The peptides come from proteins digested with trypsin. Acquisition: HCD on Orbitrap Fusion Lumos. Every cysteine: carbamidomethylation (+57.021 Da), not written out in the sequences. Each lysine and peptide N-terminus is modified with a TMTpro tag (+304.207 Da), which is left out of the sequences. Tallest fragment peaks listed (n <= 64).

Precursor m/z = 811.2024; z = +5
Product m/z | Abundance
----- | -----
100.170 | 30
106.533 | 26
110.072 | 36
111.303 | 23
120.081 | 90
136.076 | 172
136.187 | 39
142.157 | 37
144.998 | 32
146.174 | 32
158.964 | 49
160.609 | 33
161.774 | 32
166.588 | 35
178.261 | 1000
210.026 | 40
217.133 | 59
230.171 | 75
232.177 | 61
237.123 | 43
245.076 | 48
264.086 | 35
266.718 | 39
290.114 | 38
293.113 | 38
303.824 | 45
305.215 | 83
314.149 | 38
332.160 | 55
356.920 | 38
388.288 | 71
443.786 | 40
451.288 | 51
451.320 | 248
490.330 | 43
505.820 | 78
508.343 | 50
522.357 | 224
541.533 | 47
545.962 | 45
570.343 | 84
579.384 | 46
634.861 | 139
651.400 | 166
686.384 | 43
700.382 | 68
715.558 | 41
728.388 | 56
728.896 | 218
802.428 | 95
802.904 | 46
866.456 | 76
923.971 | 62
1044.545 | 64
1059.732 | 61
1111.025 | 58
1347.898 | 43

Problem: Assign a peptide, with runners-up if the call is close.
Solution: CKLEEMGFQDSDGDSQPFSLQETYEAK
Chance of being right: 99%

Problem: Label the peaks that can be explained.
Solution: 451.320: y_1, 522.357: y_2, 651.400: y_3, 1044.545: y_6, 505.820: b_3++, 570.343: b_4++, 634.861: b_5++, 700.382: b_6++, 728.896: b_7++, 802.428: b_8++, 866.456: b_9++, 923.971: b_10++, 1111.025: b_14++, 314.149: internal-PFS-H2O, 332.160: internal-PFS, 120.081: Imm-F, 136.076: Imm-Y, 305.215: tag ion

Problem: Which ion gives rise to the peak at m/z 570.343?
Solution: Ion: b_4++. m/z: 570.343. Corresponds to the first 4 residues (CKLE), charge 2+.

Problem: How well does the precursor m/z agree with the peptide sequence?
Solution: Calculation gives m/z 811.2002, hence an error of +2.7 ppm.

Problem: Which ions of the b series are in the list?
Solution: b3, b4, b5, b6, b7, b8, b9, b10 and b14.